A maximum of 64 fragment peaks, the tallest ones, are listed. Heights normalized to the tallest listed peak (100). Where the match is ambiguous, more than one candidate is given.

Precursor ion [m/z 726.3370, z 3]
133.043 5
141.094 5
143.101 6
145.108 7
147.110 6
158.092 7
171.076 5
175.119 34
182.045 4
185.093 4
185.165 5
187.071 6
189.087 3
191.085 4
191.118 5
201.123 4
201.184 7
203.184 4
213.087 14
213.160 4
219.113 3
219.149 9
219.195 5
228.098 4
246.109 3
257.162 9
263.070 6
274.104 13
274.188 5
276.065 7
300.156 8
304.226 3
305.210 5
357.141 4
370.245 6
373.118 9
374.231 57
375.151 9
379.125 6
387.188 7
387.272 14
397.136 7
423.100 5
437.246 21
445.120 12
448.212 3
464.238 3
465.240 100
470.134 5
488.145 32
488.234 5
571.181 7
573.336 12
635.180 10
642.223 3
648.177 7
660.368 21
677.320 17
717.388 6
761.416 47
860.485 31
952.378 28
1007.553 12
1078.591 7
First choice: [iTRAQ8plex]-C[Carbamidomethyl]PDC[Carbamidomethyl]DM[Oxidation]AFVTSGELVR
Reliability: 0.99
Modifications: an iTRAQ 8-plex tag on the N-terminus, carbamidomethylation on C1, carbamidomethylation on C4 and oxidation on M6 | Error: -0.6 ppm | Share of listed intensity explained: 75% | Bond coverage: 12 of 15 | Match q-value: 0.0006 | Precursor neutral mass: 2175.989 Da | Order taken from the database: P2-D3, C4-D5, G12-E13
Annotated peaks: b1 465.240, y7 761.416, y1 175.119, int. PDC[Carbamidomethyl]D 488.145, y8 860.485, b5 952.378, a1 437.246, y6 660.368, b3 677.320, int. PD 213.087, y3 387.272, int. SGE 274.104, y5 573.336, y9 1007.553, int. PDC[Carbamidomethyl]DM[Oxidation] 635.180, y2-NH3 257.162, int. TSGE 375.151, int. PDC[Carbamidomethyl] 373.118, int. GEL 300.156, int. DC[Carbamidomethyl] 276.065, int. SGEL 387.188, y1-NH3 158.092, y10 1078.591, int. DM[Oxidation] 263.070, int. GE 187.071, y3-NH3 370.245, int. C[Carbamidomethyl]DM[Oxidation] 423.100, y2 274.188, immonium C(cam) 133.043, int. AF-CO 191.118, int. LV-CO 185.165, cleaved tag 305.210, int. TS-H2O 171.076, int. TSG-H2O 228.098, int. VT 201.123, int. PD-CO 185.093, int. LV 213.160, int. TS 189.087, int. AF 219.113, int. TSG 246.109

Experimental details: This sample is of Rattus rattus origin. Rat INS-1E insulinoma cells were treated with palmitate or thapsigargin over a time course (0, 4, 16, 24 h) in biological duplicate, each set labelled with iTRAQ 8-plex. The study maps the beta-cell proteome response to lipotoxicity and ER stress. Sample conditions: material: INS-1E insulinoma cells; strain: INS-1E. Enzyme: trypsin. Setup: LTQ Orbitrap Velos, HCD.